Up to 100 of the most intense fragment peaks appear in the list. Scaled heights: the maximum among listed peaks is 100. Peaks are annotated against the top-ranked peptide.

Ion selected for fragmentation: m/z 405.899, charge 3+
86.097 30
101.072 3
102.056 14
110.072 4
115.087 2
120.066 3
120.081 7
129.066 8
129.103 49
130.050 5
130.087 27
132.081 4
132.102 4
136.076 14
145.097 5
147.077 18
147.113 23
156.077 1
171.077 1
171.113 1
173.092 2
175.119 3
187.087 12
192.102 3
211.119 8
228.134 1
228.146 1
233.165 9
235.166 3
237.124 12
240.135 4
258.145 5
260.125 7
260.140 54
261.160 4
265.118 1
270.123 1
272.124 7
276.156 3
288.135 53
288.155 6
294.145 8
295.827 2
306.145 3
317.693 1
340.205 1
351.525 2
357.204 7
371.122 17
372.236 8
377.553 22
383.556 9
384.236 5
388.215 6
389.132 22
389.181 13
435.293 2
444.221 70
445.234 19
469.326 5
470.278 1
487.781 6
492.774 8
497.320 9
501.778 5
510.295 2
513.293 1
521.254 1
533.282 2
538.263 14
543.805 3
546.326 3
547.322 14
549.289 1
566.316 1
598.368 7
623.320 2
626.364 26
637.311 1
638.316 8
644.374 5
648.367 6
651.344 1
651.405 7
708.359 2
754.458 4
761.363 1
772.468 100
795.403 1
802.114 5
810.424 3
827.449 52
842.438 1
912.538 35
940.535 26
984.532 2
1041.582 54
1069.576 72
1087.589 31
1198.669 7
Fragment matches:
772.468 y6
1069.576 b9
444.221 b4
1041.582 a9
827.449 b7
129.103 y1-H2O
912.538 a8
86.097 L/I immonium
130.087 y1-NH3
940.535 b8
147.113 y1
102.056 E immonium
497.320 internal LRNI
211.119 b2-NH3
357.204 b6^2+
258.145 y2-H2O
384.236 internal LRN
754.458 y6-H2O
276.156 y2
810.424 b7-NH3
228.146 b2
Putative IDs: {"ARTDLRNIEK": "firm"}
Intensity explained: 51%
Cleavages seen: 6 of 9
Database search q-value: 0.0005
Source protein: Osteoclast-stimulating factor 1 (OSTF1, Q92882)
Protein positions: 164-173
Species: Homo sapiens
Neutral mass: 1214.675 Da
Order taken from the database: A1-R2, T3-D4, L5-R6

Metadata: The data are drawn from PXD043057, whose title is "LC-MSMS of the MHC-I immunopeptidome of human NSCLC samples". Species of origin: Homo sapiens. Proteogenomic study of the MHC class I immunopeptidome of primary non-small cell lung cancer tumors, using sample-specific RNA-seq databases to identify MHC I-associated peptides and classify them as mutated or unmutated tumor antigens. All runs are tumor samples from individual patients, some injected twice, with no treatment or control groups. Experimental condition: material: lung tumor tissue; clinical group: non-small cell lung carcinoma; extract: MHC class I immunoprecipitation (W6/32), eluted peptides. The experiment did not involve protease digestion of the sample. Run on orbitrap.